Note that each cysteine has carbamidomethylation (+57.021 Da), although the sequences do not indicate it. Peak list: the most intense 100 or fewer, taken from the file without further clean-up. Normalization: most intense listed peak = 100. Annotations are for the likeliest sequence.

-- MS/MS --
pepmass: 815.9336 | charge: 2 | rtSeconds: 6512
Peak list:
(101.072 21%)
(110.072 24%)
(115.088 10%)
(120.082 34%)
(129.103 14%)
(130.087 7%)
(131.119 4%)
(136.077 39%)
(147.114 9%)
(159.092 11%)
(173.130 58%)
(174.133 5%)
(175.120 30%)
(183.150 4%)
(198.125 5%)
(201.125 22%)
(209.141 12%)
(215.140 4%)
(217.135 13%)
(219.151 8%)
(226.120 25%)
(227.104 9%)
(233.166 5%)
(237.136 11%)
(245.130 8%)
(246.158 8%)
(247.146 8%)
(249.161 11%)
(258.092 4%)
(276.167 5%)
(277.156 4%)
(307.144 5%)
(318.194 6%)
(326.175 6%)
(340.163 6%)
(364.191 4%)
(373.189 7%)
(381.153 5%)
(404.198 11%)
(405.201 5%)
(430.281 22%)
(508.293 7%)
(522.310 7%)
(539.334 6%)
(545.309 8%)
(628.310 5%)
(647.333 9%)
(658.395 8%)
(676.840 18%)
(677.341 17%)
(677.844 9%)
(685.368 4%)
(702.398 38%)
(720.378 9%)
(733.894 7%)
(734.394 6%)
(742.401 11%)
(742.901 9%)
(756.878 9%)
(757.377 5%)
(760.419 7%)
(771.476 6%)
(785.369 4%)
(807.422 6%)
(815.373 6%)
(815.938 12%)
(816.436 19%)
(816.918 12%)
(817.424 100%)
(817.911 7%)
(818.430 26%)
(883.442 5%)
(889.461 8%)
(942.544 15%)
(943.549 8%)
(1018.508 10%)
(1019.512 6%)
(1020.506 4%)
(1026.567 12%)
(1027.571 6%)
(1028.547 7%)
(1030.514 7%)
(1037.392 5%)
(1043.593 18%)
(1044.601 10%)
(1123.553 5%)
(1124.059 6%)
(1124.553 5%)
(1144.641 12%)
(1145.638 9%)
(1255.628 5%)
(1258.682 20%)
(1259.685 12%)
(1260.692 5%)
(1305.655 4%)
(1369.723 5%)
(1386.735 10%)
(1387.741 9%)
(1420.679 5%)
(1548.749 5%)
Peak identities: 175.120 is y1 +R; 246.158 is y2 +A; 430.281 is y4 +AI; 545.309 is y5 +D; 658.395 is y6 +I; 771.476 is y7 +L; 942.544 is y9 +GN; 1043.593 is y10 +T; 1144.641 is y11 +T; 1258.682 is y12 +N; 1386.735 is y13 +Q; 742.401 is y14++ +P; 245.130 is b2 +FP; 373.189 is b3 +Q; 1026.567 is y10-NH3; 1369.723 is y13-NH3; 685.368 is y13-NH3++; 733.894 is y14-NH3++; 217.135 is a2; 807.422 is parent-NH3++; 815.938 is parent++; 340.163 is internal-PQN; 101.072 is Q immonium; 120.082 is F immonium; 734.394 is y14-NH3++ M+1; 742.901 is y14++ M+1; 816.436 is parent++ M+1; 943.549 is y9 M+1; 1027.571 is y10-NH3 M+1; 1044.601 is y10 M+1; 1145.638 is y11 M+1; 1259.685 is y12 M+1; 1260.692 is y12 M+2; 1387.741 is y13 M+1
Best candidate: FPQNTTGNLIDAIAR
Confidence: 99%
Elemental formula: C71H115N21O23
Monoisotopic mass: 1629.8475 Da
Mass error: +3.2 ppm
Explained intensity: 34%
Backbone bonds with an ion: 12 of 14
Protein match: Xaa-Pro aminopeptidase (CAALFM_C200360CA, A0A1D8PG26)

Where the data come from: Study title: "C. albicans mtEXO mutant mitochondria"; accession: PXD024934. This one is from Candida albicans. Recorded for this sample: material: isolated mitochondria; extract: FASP trypsin digest. Protease: trypsin. Instrument = LTQ Orbitrap Elite; fragmentation = HCD.